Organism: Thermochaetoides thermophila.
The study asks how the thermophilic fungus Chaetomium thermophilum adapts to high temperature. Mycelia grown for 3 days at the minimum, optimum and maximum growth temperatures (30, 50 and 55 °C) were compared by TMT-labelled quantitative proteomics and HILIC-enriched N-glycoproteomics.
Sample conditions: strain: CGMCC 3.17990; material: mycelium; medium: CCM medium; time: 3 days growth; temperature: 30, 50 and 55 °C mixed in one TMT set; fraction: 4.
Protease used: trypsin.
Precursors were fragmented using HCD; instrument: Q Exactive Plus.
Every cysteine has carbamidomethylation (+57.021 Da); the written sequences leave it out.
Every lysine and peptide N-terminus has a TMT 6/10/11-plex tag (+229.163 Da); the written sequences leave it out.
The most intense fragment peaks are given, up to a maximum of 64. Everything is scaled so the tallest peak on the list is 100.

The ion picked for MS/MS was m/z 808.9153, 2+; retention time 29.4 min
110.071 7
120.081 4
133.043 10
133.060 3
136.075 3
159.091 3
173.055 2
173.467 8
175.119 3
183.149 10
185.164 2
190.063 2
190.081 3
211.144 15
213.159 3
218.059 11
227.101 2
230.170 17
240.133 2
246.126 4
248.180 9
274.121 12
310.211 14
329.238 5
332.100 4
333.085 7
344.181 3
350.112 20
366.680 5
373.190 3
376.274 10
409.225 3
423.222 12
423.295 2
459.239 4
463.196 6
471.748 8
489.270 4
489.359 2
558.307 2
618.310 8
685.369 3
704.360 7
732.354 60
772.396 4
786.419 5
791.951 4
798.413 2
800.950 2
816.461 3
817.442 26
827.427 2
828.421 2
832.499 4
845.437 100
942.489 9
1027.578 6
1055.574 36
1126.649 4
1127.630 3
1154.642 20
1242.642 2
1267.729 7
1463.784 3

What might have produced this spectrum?
VCENIPIVLCGN, probability 99%

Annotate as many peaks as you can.
133.06 -> y1 +N, 190.08 -> y2 +G, 350.11 -> y3 +C, 463.20 -> y4 +L, 772.40 -> y7 +PIV, 329.24 -> b1 +V, 489.27 -> b2 +C, 618.31 -> b3 +E, 732.35 -> b4 +N, 845.44 -> b5 +I, 942.49 -> b6 +P, 1055.57 -> b7 +I, 1154.64 -> b8 +V, 1267.73 -> b9 +L, 173.06 -> y2-NH3, 332.10 -> y3-H2O, 333.09 -> y3-NH3, 827.43 -> b5-H2O, 704.36 -> a4, 817.44 -> a5, 1027.58 -> a7, 1126.65 -> a8, 183.15 -> internal IP-CO, 185.16 -> internal IV-CO, 190.06 -> internal CG-CO, 211.14 -> internal IP, 213.16 -> internal IV, 218.06 -> internal CG, 246.13 -> internal LC-CO, 274.12 -> internal LC, 310.21 -> internal PIV, 373.19 -> internal VLC, 423.30 -> internal IPIV, 133.04 -> imm(C(cam)), 230.17 -> tag ion

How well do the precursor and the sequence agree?
Theory gives m/z 808.9205; the error is then -6.5 ppm.